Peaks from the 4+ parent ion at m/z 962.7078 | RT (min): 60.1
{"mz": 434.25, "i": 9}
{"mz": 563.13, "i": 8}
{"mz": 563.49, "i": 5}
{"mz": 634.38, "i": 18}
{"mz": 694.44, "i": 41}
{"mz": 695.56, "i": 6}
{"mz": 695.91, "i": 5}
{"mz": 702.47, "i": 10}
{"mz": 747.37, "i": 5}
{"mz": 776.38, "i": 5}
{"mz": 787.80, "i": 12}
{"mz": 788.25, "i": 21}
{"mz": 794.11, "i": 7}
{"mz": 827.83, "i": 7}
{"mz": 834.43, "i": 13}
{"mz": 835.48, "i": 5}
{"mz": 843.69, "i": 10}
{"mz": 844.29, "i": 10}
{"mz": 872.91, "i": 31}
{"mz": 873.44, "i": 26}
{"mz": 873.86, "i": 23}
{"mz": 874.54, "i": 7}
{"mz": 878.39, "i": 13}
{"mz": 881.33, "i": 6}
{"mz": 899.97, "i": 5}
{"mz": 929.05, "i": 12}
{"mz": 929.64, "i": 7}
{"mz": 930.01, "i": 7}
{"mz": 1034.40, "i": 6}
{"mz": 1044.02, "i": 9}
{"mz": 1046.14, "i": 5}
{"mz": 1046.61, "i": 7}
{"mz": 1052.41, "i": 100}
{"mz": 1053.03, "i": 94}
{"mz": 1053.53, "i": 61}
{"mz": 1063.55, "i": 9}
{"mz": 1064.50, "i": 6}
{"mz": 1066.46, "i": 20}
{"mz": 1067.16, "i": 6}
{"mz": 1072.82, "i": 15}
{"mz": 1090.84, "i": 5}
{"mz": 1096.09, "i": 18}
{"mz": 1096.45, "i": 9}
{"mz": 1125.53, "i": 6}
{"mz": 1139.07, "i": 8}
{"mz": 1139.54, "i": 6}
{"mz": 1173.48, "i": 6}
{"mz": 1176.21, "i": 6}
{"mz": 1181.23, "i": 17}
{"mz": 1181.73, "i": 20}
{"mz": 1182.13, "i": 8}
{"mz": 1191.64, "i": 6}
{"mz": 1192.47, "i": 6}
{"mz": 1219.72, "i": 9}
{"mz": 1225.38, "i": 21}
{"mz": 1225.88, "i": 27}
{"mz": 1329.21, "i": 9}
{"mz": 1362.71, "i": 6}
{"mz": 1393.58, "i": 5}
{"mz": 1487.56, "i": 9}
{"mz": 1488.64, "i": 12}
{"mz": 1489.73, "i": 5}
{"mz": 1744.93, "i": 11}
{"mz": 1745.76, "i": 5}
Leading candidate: [TMTpro]-SSSQPSSC[Carbamidomethyl]C[Carbamidomethyl]SDPSK[TMTpro]PGGNVEGATQSLAEQMR
Match probability: 0.90
Chemical formula: C142[13C]14H257N43[15N]4O59S3 | Calculated monoisotopic mass: 3846.8068 Da | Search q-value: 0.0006 | Protein match: Sequestosome-1 (SQSTM1, Q13501) | Residues: 282-312 | Species: Homo sapiens | Measured neutral mass: 3846.802 Da | Residues the ladder does not order: S1-Q4, P5-S6, S7-C8, C9-D11, P12-K14, P15-E20, G21-A22, T23-Q24, A27-E28, Q29-R31
Marked peaks:
{"mz": 434.25, "i": 9} = y3
{"mz": 563.13, "i": 8} = ?
{"mz": 563.49, "i": 5} = ?
{"mz": 634.38, "i": 18} = y5
{"mz": 694.44, "i": 41} = b4
{"mz": 695.56, "i": 6} = b4 isotope
{"mz": 695.91, "i": 5} = ?
{"mz": 702.47, "i": 10} = ?
{"mz": 747.37, "i": 5} = y6
{"mz": 776.38, "i": 5} = ?
{"mz": 787.80, "i": 12} = ?
{"mz": 788.25, "i": 21} = ?
{"mz": 794.11, "i": 7} = ?
{"mz": 827.83, "i": 7} = ?
{"mz": 834.43, "i": 13} = y7
{"mz": 835.48, "i": 5} = y7 isotope
{"mz": 843.69, "i": 10} = ?
{"mz": 844.29, "i": 10} = ?
{"mz": 872.91, "i": 31} = y17 2+
{"mz": 873.44, "i": 26} = ?
{"mz": 873.86, "i": 23} = ?
{"mz": 874.54, "i": 7} = ?
{"mz": 878.39, "i": 13} = b6
{"mz": 881.33, "i": 6} = ?
{"mz": 899.97, "i": 5} = ?
{"mz": 929.05, "i": 12} = ?
{"mz": 929.64, "i": 7} = ?
{"mz": 930.01, "i": 7} = ?
{"mz": 1034.40, "i": 6} = ?
{"mz": 1044.02, "i": 9} = ?
{"mz": 1046.14, "i": 5} = ?
{"mz": 1046.61, "i": 7} = ?
{"mz": 1052.41, "i": 100} = y27 3+ or b14 2+
{"mz": 1053.03, "i": 94} = ?
{"mz": 1053.53, "i": 61} = ?
{"mz": 1063.55, "i": 9} = y9
{"mz": 1064.50, "i": 6} = y9 isotope
{"mz": 1066.46, "i": 20} = ?
{"mz": 1067.16, "i": 6} = ?
{"mz": 1072.82, "i": 15} = ?
{"mz": 1090.84, "i": 5} = ?
{"mz": 1096.09, "i": 18} = ?
{"mz": 1096.45, "i": 9} = ?
{"mz": 1125.53, "i": 6} = b8
{"mz": 1139.07, "i": 8} = ?
{"mz": 1139.54, "i": 6} = ?
{"mz": 1173.48, "i": 6} = ?
{"mz": 1176.21, "i": 6} = ?
{"mz": 1181.23, "i": 17} = y20 2+
{"mz": 1181.73, "i": 20} = ?
{"mz": 1182.13, "i": 8} = ?
{"mz": 1191.64, "i": 6} = y11
{"mz": 1192.47, "i": 6} = ?
{"mz": 1219.72, "i": 9} = ?
{"mz": 1225.38, "i": 21} = ?
{"mz": 1225.88, "i": 27} = ?
{"mz": 1329.21, "i": 9} = b20 2+
{"mz": 1362.71, "i": 6} = ?
{"mz": 1393.58, "i": 5} = ?
{"mz": 1487.56, "i": 9} = b11
{"mz": 1488.64, "i": 12} = ?
{"mz": 1489.73, "i": 5} = ?
{"mz": 1744.93, "i": 11} = y17
{"mz": 1745.76, "i": 5} = y17 isotope

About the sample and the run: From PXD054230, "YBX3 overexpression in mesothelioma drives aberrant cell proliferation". The biological material was derived from Homo sapiens. Sample conditions: material: cultured cells; mixed conditions: mesothelioma patient-derived cell lines 7T, 8T, 13T and healthy primary control cells. The sample was digested using trypsin. Instrument: Orbitrap Fusion Lumos (fragmentation by CID). The fragment scans are low resolution (about ±0.5 m/z).